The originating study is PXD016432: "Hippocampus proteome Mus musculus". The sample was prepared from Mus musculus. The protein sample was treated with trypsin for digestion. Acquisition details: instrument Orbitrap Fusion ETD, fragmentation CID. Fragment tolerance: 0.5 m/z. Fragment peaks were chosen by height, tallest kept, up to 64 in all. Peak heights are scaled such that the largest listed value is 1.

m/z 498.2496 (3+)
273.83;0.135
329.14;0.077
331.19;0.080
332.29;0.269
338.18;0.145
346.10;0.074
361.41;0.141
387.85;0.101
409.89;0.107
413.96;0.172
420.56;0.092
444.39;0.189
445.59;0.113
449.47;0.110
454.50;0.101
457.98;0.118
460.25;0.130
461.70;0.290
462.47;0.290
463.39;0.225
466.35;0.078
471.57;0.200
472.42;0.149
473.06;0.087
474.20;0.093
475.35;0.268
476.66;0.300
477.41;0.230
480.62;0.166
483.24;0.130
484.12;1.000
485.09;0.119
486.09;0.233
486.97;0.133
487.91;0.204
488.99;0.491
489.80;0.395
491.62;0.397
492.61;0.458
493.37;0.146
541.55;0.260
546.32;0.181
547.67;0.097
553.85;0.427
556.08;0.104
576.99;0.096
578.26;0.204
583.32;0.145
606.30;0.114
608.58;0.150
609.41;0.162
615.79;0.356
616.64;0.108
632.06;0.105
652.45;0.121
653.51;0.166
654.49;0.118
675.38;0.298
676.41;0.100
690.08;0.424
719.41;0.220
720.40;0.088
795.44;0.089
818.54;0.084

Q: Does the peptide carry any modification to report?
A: Yes, as follows: carbamylation on the N-terminus.

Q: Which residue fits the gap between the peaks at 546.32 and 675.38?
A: Taking the difference yields 129.06, in agreement with glutamate (E), residue mass 129.04.

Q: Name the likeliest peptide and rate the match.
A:
  (carb)-AYGRDIVEAHYR (85%)
  another sequence or form (15%)

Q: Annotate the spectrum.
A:
338.18 → y2 or y5++
387.85 → y6++
409.89 → b7++
444.39 → y7++
474.20 → b8++ or b4-NH3
475.35 → y3
492.61 → p-H2O+++
546.32 → y4
606.30 → b5
608.58 → y10++
675.38 → y5
676.41 → y5 isotope
690.08 → y11++
719.41 → b6
720.40 → b6 isotope
818.54 → b7

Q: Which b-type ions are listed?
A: b5, b6 and b7.